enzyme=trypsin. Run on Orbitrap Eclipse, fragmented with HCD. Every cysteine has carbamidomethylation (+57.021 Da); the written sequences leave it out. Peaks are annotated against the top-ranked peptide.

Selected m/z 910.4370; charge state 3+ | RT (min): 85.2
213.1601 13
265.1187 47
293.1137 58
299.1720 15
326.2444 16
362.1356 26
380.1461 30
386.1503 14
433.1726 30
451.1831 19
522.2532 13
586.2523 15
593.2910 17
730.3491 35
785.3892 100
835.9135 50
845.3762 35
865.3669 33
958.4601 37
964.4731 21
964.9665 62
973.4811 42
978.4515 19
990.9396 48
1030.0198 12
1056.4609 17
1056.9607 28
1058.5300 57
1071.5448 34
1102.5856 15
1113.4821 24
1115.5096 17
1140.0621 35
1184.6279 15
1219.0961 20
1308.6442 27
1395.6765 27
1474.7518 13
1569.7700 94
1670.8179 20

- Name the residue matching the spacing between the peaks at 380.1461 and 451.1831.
  Here the gap is 71.0370, a match for alanine (A) with its residue mass of 71.0371.

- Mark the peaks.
  522.2532: y5; 593.2910: y6; 730.3491: y7; 845.3762: y8; 958.4601: y9; 1071.5448: y10; 1184.6279: y11; 1569.7700: y14; 785.3892: y14^2; 1670.8179: y15; 835.9135: y15^2; 973.4811: y17^2; 1030.0198: y18^2; 1058.5300: y19^2; 1140.0621: y20^2; 1219.0961: y22^2; 293.1137: b2; 380.1461: b3; 451.1831: b4; 964.4731: y17-18^2; 964.9665: y17-17^2; 362.1356: b3-18; 433.1726: b4-18; 265.1187: a2; 299.1720: internal-GIQ; 386.1503: internal-PCQ

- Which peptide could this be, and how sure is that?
  YESAYGIQFTPCQLLLDHANSSSK, 99%